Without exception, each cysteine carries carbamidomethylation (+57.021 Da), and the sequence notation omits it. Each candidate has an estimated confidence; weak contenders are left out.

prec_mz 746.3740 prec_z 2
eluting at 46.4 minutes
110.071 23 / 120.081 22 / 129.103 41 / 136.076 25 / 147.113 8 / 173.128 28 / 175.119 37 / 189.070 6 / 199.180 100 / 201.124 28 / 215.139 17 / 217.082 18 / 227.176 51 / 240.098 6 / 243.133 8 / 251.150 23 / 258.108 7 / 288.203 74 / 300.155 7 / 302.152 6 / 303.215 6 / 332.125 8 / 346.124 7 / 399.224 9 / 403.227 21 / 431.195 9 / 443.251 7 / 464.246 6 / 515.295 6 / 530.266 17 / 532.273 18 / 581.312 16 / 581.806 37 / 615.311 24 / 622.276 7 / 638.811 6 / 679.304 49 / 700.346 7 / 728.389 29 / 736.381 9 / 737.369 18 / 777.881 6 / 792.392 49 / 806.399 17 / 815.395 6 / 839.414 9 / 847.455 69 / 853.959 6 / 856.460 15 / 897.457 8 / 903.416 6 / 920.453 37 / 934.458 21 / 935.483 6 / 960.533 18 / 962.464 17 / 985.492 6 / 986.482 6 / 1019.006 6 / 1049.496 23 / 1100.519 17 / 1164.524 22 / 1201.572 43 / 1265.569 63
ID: LLTDEQIM[+15.9949]EDLR (99%)
Modifications: oxidation on M8; Mass error: +3.2 ppm; Bond coverage: 10 of 11; Protein's organism: Homo sapiens; Precursor neutral mass: 1490.733 Da; Stretches of unproven order: none
Peak identities: 175.12 y1; 199.18 a2; 215.14 int. LT; 217.08 int. TD; 227.18 b2; 240.10 int. EQ-H2O; 258.11 int. EQ; 288.20 y2; 346.12 int. TDE; 403.23 y3; 443.25 b4; 532.27 y4; 615.31 y5-CH4SO; 679.30 y5; 700.35 b6; 737.37 parent-H2O++; 792.39 y6; 903.42 y7-NH3; 920.45 y7; 985.49 y8-CH4SO; 1049.50 y8; 1100.52 y9-CH4SO; 1164.52 y9; 1201.57 y10-CH4SO; 1265.57 y10

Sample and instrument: The analysed material came from Homo sapiens. Peptide fragmentation: HCD.